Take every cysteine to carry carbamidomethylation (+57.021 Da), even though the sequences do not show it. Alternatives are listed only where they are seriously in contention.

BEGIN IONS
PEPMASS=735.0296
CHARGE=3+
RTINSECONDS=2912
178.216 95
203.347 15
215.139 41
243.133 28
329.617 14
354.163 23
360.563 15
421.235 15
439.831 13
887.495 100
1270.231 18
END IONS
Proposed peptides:
1. ELEIESQTEEQPTTK(gg)QAK: 0.55
Interpreted peaks:
  215.139 a2
  243.133 b2
  354.163 b3-H2O
  887.495 y7

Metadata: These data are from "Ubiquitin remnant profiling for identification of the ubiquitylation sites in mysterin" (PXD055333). Biological source: Homo sapiens. Sample conditions: strain: HEK293T; material: cells; genotype: mysterin RING finger and RZ finger mutant (H4014N/H4509A) overexpression; extract: K-ε-GG ubiquitin remnant peptide enrichment. Proteins were subjected to digestion with trypsin. MS2 spectra: HCD, acquired on Orbitrap Fusion Lumos.